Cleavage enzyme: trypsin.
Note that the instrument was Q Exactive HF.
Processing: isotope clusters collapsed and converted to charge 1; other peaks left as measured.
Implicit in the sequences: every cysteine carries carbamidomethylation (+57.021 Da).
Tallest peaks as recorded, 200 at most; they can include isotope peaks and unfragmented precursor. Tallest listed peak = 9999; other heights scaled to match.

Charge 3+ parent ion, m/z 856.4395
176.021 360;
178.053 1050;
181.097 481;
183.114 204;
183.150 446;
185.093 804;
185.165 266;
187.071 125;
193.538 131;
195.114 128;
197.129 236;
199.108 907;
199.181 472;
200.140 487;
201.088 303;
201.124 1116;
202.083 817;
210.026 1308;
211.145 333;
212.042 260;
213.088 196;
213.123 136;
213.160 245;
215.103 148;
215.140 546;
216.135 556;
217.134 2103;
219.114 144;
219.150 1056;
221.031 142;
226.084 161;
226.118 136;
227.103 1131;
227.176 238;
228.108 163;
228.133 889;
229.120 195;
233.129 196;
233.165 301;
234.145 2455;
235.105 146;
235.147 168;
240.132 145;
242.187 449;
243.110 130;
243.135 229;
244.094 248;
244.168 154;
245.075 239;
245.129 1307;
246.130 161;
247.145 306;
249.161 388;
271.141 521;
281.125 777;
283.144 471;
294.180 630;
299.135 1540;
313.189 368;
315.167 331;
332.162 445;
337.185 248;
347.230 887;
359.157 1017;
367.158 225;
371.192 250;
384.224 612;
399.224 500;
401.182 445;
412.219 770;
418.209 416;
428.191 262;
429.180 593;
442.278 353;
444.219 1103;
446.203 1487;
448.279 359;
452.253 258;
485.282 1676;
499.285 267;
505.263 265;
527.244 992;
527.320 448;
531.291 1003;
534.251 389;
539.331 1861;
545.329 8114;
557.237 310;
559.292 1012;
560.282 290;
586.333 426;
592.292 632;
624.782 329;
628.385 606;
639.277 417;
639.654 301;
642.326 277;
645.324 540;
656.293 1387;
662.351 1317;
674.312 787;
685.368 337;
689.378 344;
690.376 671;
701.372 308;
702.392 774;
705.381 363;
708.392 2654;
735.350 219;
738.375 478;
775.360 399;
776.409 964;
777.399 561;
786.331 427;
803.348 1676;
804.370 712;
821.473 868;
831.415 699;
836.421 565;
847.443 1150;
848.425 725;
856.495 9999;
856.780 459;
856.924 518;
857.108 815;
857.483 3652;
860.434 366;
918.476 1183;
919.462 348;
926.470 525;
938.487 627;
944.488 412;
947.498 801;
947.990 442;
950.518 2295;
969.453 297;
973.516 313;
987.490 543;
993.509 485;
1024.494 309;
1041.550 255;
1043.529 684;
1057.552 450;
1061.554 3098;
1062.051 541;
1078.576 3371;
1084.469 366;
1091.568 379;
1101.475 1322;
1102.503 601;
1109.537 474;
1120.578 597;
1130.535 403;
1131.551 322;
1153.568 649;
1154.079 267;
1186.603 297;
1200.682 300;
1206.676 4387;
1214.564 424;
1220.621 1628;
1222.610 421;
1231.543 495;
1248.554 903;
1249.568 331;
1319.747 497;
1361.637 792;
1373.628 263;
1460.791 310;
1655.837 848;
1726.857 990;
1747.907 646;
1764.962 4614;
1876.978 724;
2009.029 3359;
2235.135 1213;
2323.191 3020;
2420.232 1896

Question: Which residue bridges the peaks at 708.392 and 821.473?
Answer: It works out to 113.081, which fits leucine or isoleucine (L/I) (residue mass 113.084).

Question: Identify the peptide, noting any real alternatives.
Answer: FPSNLDEPSNFIKQELYPTLSK [99%]

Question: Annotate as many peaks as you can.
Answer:
181.097 internal PT-H2O
183.114 internal LS-H2O
185.093 internal PS
197.129 internal TL-H2O
199.108 internal PT
200.140 internal NL-CO
201.124 internal LS
202.083 internal SN
215.140 internal TL
216.135 y2-H2O+
217.134 a2+
227.103 internal EP
228.108 internal EP 13C
228.133 internal NL
229.120 internal LD
234.145 y2+
235.147 y2+ 13C
242.187 internal IK
243.135 internal EL
245.075 internal DE
245.129 b2+
246.130 b2+ 13C
281.125 internal PSN-H2O
299.135 internal PSN
315.167 internal SNL
332.162 b3+
347.230 y3+
371.192 internal QEL
399.224 internal PTLS
412.219 internal PSNL
418.209 a4+
428.191 b4-H2O+
429.180 b4-NH3+
446.203 b4+
448.279 y4+
499.285 internal IKQE
527.244 internal PSNLD
527.320 y5-H2O+
531.291 a5+
545.329 y5+
559.292 b5+
656.293 b6-H2O+
674.312 b6+
690.376 y6-H2O+
708.392 y6+
775.360 a7+
786.331 b7-NH3+
803.348 b7+
821.473 y7+
938.487 y16-H2O++
947.498 y16++
950.518 y8+
1061.554 y18++
1062.051 y18++ 13C
1078.576 y9+
1084.469 b10-NH3+
1101.475 b10+
1153.568 y20-NH3++
1154.079 y20-NH3++ 13C
1206.676 y10+
1231.543 b11-NH3+
1248.554 b11+
1249.568 b11+ 13C
1319.747 y11+
1361.637 b12+
1747.907 y15-NH3+
1764.962 y15+
1876.978 y16-NH3+
2009.029 y17+
2323.191 y20+
2420.232 y21+

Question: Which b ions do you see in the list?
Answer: b2, b3, b4, b5, b6, b7, b10, b11 and b12.